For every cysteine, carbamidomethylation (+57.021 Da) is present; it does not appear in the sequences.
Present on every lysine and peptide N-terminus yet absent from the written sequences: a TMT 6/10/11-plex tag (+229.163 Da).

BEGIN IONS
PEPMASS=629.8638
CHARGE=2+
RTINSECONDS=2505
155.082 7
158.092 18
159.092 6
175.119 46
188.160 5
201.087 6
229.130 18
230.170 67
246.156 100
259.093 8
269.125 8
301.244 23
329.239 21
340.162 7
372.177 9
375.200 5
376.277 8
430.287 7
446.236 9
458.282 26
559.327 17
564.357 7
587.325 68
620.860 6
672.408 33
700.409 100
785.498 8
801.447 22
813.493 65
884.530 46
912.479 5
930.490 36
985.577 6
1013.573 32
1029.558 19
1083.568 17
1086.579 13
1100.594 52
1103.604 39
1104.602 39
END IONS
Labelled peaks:
- y1-17, 158.092
- y1, 175.119
- AE internal, 201.087
- y2-17, 229.130
- intact tag, 230.170
- y2, 246.156
- EE internal, 259.093
- a1, 301.244
- b1, 329.239
- EEL internal, 372.177
- y3, 375.200
- a2, 430.287
- y4, 446.236
- b2, 458.282
- b3, 587.325
- prec-18(2+), 620.860
- y6, 672.408
- b4, 700.409
- a5, 785.498
- y7, 801.447
- b5, 813.493
- b6, 884.530
- y8-18, 912.479
- y8, 930.490
- a7, 985.577
- b7, 1013.573
Leading candidate: VEELLAEAR, secure
Modifications: only the fixed ones
Theoretical neutral mass: 1257.7132 Da
Error: -0.1 ppm
Bonds covered: 8 of 8
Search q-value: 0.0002
Source protein: Galactokinase (Galk1, A0A8I6ARU6)
Location: 9-17
Organism: Rattus norvegicus
Neutral mass: 1257.713 Da

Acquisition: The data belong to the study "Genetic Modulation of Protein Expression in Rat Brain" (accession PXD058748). The sample was prepared from Rattus norvegicus. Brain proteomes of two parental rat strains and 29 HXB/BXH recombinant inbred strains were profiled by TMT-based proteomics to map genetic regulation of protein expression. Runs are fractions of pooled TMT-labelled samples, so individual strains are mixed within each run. Experimental condition: material: whole brain. Protein cleavage by trypsin. The instrument in this experiment was Orbitrap Fusion; ions were fragmented by HCD.